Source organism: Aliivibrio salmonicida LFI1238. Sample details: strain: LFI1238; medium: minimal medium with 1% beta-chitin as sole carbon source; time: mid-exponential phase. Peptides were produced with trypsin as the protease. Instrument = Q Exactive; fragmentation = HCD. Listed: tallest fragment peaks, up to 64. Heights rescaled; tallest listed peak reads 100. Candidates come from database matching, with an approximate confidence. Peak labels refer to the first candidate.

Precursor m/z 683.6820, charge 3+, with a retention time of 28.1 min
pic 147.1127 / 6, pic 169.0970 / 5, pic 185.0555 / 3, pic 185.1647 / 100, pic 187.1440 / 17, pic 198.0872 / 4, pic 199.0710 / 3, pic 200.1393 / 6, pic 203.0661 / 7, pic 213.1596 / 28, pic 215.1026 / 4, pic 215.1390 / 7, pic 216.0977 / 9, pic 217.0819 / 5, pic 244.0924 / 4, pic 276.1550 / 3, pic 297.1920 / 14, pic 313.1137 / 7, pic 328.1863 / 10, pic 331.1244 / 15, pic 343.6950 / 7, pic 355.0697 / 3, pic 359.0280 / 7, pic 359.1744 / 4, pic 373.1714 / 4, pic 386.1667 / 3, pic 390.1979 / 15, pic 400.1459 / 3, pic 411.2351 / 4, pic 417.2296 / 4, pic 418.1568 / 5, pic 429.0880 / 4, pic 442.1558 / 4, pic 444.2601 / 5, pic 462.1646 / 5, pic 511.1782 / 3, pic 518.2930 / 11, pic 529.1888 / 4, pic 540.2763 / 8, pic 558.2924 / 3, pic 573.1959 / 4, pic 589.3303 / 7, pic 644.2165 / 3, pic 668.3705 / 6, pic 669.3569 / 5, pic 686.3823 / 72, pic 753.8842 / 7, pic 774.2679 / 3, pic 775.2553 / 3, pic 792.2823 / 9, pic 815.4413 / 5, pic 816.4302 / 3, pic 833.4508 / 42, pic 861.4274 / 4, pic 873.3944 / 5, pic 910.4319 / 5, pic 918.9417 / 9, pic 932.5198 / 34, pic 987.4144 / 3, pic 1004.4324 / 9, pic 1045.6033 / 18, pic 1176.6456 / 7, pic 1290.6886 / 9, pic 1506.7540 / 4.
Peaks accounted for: 147.1127 y1, 169.0970 internal PA, 185.0555 internal DS-H2O, 185.1647 a2, 198.0872 internal SQ-H2O, 199.0710 internal SE-H2O, 200.1393 internal AK, 203.0661 internal DS, 213.1596 b2, 215.1026 internal VD, 216.0977 internal SQ, 217.0819 internal SE, 244.0924 internal EN, 276.1550 y2, 297.1920 internal PAK, 313.1137 internal DSQ-H2O, 328.1863 b3, 331.1244 internal DSQ, 343.6950 y6++, 359.1744 internal NMI, 373.1714 y3-NH3, 390.1979 y3, 411.2351 internal PAKN, 417.2296 y7++, 418.1568 internal DSQS, 444.2601 internal FPAK, 462.1646 internal SENM, 518.2930 y4, 540.2763 internal PAKNE, 589.3303 y5, 668.3705 y6-H2O, 669.3569 y6-NH3, 686.3823 y6, 753.8842 y13++, 815.4413 y7-H2O, 816.4302 y7-NH3, 833.4508 y7, 861.4274 y15++, 873.3944 b8, 910.4319 y16-NH3++, 918.9417 y16++, 932.5198 y8, 987.4144 b9-NH3, 1004.4324 b9, 1045.6033 y9, 1176.6456 y10, 1290.6886 y11, 1506.7540 y13
Peptide candidates:
#1 LVDSQSENMIVFPAKNEK	firm, 99%
Modifications: none; Elemental formula: C89H145N23O30S; Intensity explained: 87%; Bonds covered: 14 of 17; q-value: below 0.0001; Protein: Thiol:disulfide interchange protein (dsbC, B6EMW9); Position in protein: 115-132; Organism: Aliivibrio salmonicida; Precursor neutral mass: 2048.024 Da; Order taken from the database: L1-V2, S4-Q5, S6-E7